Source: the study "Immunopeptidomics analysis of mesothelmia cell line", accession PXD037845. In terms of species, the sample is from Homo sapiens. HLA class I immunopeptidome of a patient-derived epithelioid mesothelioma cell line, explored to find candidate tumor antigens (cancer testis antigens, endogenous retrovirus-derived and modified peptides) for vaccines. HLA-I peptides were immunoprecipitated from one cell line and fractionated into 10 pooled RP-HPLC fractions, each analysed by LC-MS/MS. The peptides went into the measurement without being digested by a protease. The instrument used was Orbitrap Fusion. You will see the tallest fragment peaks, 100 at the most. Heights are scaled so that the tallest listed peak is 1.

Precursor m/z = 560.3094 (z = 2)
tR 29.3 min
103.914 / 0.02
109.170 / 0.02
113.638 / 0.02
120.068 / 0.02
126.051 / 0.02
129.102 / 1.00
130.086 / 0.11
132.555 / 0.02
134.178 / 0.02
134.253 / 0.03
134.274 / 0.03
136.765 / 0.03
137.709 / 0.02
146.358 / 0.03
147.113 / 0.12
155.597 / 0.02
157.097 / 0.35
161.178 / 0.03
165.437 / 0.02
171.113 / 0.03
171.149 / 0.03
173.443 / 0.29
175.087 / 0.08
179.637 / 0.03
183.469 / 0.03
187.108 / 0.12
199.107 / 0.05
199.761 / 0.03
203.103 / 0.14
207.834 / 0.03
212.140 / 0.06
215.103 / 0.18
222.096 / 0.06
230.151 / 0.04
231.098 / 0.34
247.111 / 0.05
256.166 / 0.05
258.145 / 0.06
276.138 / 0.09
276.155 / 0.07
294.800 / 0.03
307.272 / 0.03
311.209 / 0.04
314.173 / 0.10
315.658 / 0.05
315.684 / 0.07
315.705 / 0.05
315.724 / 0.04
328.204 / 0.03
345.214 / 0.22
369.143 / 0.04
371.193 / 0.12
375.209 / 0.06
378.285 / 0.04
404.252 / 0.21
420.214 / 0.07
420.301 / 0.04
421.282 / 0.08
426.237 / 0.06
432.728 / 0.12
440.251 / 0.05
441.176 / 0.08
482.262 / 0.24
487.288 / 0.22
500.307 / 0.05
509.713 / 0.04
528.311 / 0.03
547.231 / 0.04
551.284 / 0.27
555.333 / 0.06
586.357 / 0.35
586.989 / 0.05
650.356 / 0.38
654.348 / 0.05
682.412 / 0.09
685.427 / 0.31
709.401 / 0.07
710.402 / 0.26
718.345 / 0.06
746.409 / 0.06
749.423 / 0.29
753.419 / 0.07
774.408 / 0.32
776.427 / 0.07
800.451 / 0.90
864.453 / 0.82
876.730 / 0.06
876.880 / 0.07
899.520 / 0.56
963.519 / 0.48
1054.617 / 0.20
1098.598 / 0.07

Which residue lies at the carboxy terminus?
Lysine, written K.

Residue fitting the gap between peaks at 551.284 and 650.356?
That is a gap of 99.072, so it matches valine (V) (residue mass 99.068).

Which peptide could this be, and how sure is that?
GVVDVVM(ox)KEK
Est. probability: 99%

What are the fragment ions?
* 147.113 = y1
* 276.155 = y2
* 404.252 = y3
* 551.284 = y4
* 650.356 = y5
* 749.423 = y6
* 864.453 = y7
* 432.728 = y7(2+)
* 963.519 = y8
* 482.262 = y8(2+)
* 157.097 = b2
* 256.166 = b3
* 371.193 = b4
* 130.086 = y1-NH3
* 258.145 = y2-H2O
* 487.288 = y4-CH4SO
* 586.357 = y5-CH4SO
* 685.427 = y6-CH4SO
* 800.451 = y7-CH4SO
* 899.520 = y8-CH4SO
* 129.102 = a2
* 528.311 = prec-CH4SO(2+)
* 314.173 = int VVD
* 375.209 = int VM(ox)K

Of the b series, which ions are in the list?
b2, b3 and b4.

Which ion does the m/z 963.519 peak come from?
Identity of m/z 963.519: y8 - the last 8 residues (VDVVMKEK), charge 1+.

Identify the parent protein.
Ribosome-releasing factor 2, mitochondrial (GFM2, Q969S9), residues 234 to 243.